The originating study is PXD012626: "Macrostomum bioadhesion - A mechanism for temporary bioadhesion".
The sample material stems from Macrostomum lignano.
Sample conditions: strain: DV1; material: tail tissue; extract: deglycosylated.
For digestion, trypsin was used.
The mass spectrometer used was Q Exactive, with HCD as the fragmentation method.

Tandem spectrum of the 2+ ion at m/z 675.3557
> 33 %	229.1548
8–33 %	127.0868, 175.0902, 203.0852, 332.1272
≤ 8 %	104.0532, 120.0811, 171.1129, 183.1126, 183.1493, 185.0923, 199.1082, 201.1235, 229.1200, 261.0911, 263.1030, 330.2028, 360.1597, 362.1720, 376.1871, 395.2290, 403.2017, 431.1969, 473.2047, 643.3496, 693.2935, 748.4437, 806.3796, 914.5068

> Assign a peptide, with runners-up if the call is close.
AMEVFDLLTTPI
Conf.: 0.99

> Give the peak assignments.
y(2): 229.15
a(2): 175.09
b(2): 203.09
b(3): 332.13
y(3): 330.20
int EVF: 376.19
int EV: 229.12
int ME: 261.09
b(4): 431.20
int VFD: 362.17
int MEV: 360.16
immonium F: 120.08
int EV-CO: 201.12
int TP-CO: 171.11
int TP: 199.11
immonium M: 104.05
b(7): 806.38
a(4): 403.20
b(6): 693.29
int FD: 263.10

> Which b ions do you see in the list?
b2, b3, b4, b6 and b7.